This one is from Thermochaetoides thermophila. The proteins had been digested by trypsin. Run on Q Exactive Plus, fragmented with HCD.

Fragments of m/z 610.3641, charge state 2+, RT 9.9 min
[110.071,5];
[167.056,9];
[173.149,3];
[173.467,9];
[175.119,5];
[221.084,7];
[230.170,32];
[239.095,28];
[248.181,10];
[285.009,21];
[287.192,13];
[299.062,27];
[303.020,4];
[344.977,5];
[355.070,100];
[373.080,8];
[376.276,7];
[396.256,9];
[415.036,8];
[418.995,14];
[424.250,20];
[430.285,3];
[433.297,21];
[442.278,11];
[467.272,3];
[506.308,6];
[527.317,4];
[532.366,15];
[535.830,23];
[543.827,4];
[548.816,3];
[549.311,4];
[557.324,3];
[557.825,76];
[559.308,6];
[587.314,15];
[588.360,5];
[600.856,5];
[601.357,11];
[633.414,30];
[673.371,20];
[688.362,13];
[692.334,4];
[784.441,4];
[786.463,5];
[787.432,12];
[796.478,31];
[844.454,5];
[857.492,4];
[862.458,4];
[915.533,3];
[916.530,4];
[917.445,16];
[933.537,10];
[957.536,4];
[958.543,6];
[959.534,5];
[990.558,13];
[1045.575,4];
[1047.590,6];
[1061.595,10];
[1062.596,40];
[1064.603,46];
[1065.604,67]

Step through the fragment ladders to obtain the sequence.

Taking the precursor at m/z 610.3641 with its charge of 2+, we get a neutral mass of 1218.714 Da.

The y series goes from the C-terminus, and its starting value is water plus a proton (19.018):
y1 376.276: +357.258 = K(+229.16)
y2 433.297: +57.021 = G
y3 532.366: +99.069 = V
y4 633.414: +101.048 = T
y5 796.478: +163.064 = Y
y6 933.537: +137.059 = H
The last y ion falls 286.18 short of MH+, which corresponds to G with the terminal +229.16

For the b series, read from the N-terminus and start from a proton (1.007):
b1 287.192: +286.185 = G with the terminal +229.16
b2 424.250: +137.058 = H
b3 587.314: +163.064 = Y
b4 688.362: +101.048 = T
b5 787.432: +99.070 = V
b6 844.454: +57.022 = G
From the last b ion up to MH+ less water: 357.26 = K(+229.16)

With a calculated mass of 1218.713 Da, [TMT6plex]-GHYTVGK[TMT6plex] is the matched peptide.

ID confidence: high, 99%
Ion assignments: y1 at 376.276, y2 at 433.297, y3 at 532.366, y4 at 633.414, y5 at 796.478, y6 at 933.537, y6^2+ at 467.272, b1 at 287.192, b2 at 424.250, b3 at 587.314, b4 at 688.362, b5 at 787.432, b6 at 844.454, y6-18 at 915.533, a2 at 396.256, precursor-18^2+ at 601.357, H immonium at 110.071, tag ion at 230.170